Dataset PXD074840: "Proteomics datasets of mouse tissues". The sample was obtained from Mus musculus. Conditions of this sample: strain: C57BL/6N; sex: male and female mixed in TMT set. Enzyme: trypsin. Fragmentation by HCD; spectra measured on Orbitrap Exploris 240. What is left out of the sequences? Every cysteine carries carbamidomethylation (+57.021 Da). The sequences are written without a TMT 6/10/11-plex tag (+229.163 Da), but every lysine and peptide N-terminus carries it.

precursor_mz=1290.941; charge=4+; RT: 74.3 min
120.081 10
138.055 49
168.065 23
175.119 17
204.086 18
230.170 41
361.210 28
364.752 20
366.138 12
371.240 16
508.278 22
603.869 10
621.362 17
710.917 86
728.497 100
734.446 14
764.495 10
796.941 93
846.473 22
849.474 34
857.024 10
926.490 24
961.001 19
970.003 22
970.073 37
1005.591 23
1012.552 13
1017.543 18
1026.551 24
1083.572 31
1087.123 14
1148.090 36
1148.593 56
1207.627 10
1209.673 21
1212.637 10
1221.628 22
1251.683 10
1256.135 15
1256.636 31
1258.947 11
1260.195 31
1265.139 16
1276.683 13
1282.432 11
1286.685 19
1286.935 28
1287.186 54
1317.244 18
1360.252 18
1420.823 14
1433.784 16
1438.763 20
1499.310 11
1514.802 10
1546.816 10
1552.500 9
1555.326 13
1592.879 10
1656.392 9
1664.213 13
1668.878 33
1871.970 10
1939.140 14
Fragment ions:
y1: 175.119
y3: 371.240
y4: 728.497
y4++: 364.752
y11++: 857.024
y13: 1939.140
y13++: 970.073
y14++: 1005.591
y15++: 1087.123
y18++: 1209.673
y19++: 1260.195
y21++: 1360.252
y22++: 1433.784
y24++: 1555.326
b1: 361.210
b2: 508.278
b3: 621.362
b4: 734.446
b5: 849.474
b6++: 603.869
b8: 1420.823
b8++: 710.917
b10: 1592.879
b10++: 796.941
b11++: 846.473
b12++: 926.490
b13++: 970.003
b14++: 1026.551
b15++: 1083.572
b16++: 1148.090
b17++: 1221.628
b18++: 1265.139
y19-NH3++: 1251.683
y24-NH3++: 1546.816
b13-H2O++: 961.001
b14-H2O++: 1017.543
b18-H2O++: 1256.135
b18-NH3++: 1256.636
p-NH3++++: 1286.685
Imm-F: 120.081
whole tag: 230.170
b16++ isotope: 1148.593
p-NH3++++ isotope: 1286.935
p-NH3++++ 2nd isotope: 1287.186
Best hit: MFIIDKVDGDVCSLNEFSITGSTYAPEGEVLKNDKPVR (0.99)
Monoisotopic mass: 5159.7334 Da; Intensity explained: 79%; Bond coverage: 25 of 37; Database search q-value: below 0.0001; Source protein: Sarcoplasmic/endoplasmic reticulum calcium ATPase 1 (Atp2a1, Q8R429); Residues: 366-403; Order taken from the database: V7-D8, G9-D10, G21-T23, P26-E27, G28-D34, P36-V37